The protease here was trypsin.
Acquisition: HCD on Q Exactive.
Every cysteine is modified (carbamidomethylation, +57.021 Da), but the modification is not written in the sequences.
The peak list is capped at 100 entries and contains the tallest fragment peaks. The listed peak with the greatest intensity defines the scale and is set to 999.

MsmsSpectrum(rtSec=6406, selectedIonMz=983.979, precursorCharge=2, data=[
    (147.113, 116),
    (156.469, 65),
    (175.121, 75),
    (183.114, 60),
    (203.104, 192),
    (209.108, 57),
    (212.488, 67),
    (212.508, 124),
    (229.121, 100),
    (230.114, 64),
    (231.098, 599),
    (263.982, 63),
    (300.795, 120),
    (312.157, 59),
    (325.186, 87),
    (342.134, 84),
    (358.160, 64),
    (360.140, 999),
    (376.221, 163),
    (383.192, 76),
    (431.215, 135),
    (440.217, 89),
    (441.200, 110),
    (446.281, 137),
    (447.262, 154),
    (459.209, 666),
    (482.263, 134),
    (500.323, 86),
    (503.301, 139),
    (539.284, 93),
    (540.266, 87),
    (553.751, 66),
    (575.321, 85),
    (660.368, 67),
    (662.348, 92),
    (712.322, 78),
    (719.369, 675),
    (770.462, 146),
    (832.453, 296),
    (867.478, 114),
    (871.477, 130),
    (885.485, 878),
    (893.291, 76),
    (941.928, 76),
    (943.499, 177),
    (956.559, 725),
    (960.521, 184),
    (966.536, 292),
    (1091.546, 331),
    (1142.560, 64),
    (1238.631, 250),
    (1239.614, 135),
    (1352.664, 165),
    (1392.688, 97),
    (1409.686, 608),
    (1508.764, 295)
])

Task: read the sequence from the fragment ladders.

Neutral mass 1965.943 Da (precursor m/z 983.979, 2+).

Stepping through the y ions from the C-terminus, beginning from water plus a proton (19.018):
y1 147.113: +128.095 = K
y3 376.221: +229.108 = tentatively Q + T, order unknown
y5 575.321: +199.100 = tentatively A + Q, order unknown
y6 662.348: +87.027 = S
y7 719.369: +57.021 = G
y8 832.453: +113.084 = L/I
y9 960.521: +128.068 = Q
y10 1091.546: +131.025 = M
y11 1238.631: +147.085 = F
y12 1352.664: +114.033 = N
y13 1409.686: +57.022 = G
y14 1508.764: +99.078 = V
Remaining mass between the last y ion and MH+: 458.19 = a gap, not read here

b series, N-terminal residue first, counted from a proton (1.007):
b2 231.098: +230.091 = tentatively E + T, or M + V, order unknown
b3 360.140: +129.042 = E
b4 459.209: +99.069 = V

Partial sequence: <230.091>EVVGNFMQLGS<199.100><229.108>K. Read L as L or I.

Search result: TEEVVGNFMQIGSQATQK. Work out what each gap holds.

TE weighs 230.090, for the gap of 230.091.
QA weighs 199.096, for the gap of 199.100.
TQ weighs 229.106, for the gap of 229.108.
The whole peptide comes to 1965.947 Da, against 1965.943 measured.

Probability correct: 99%
Explained peaks: {"y1+": 147.113, "a2+": 203.104, "int. EV": 229.121, "int. TQ": 230.114, "b2+": 231.098, "b3-H2O+": 342.134, "int. EEV": 358.160, "b3+": 360.140, "y3+": 376.221, "a4+": 431.215, "b4-H2O+": 441.200, "b4+": 459.209, "b5-H2O+": 540.266, "y5+": 575.321, "y6+": 662.348, "b7-NH3+": 712.322, "y7+": 719.369, "y8+": 832.453, "y9+": 960.521, "y10+": 1091.546, "y11+": 1238.631, "y12+": 1352.664, "y13+": 1409.686, "y14+": 1508.764}